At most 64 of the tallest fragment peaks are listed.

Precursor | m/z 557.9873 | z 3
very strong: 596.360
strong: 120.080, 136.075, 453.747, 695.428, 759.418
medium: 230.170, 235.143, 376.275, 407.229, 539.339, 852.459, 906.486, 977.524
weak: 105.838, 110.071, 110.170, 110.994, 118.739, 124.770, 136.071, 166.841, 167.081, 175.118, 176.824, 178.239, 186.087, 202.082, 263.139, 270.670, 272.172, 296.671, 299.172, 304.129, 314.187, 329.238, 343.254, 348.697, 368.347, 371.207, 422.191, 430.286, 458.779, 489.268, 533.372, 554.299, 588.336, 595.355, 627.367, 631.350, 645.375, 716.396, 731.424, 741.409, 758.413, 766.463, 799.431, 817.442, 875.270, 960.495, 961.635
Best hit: [TMT6plex]-VTQSNFAVGYK[TMT6plex]
Conf.: 99%
Elemental formula: C71[13C]8H124N16[15N]2O21
Calculated mass: 1670.9398 Da
Error: +0.2 ppm
Share of listed intensity explained: 60%
Identified fragments:
m/z 120.080: imm F
m/z 136.075: imm Y
m/z 202.082: internal-SN
m/z 230.170: cleaved tag
m/z 329.238: b(1)+
m/z 376.275: y(1)+
m/z 430.286: b(2)+
m/z 539.339: y(2)+
m/z 596.360: y(3)+
m/z 627.367: b(4)-H2O+
m/z 645.375: b(4)+
m/z 695.428: y(4)+
m/z 731.424: a(5)+
m/z 741.409: b(5)-H2O+
m/z 759.418: b(5)+
m/z 766.463: y(5)+
m/z 906.486: b(6)+
m/z 960.495: b(7)-NH3+
m/z 977.524: b(7)+

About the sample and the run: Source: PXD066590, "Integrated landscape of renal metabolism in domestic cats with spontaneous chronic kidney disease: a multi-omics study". Source organism: Felis catus. Experimental condition: material: kidney medulla. Cleaved with trypsin. Run on Orbitrap Fusion Lumos.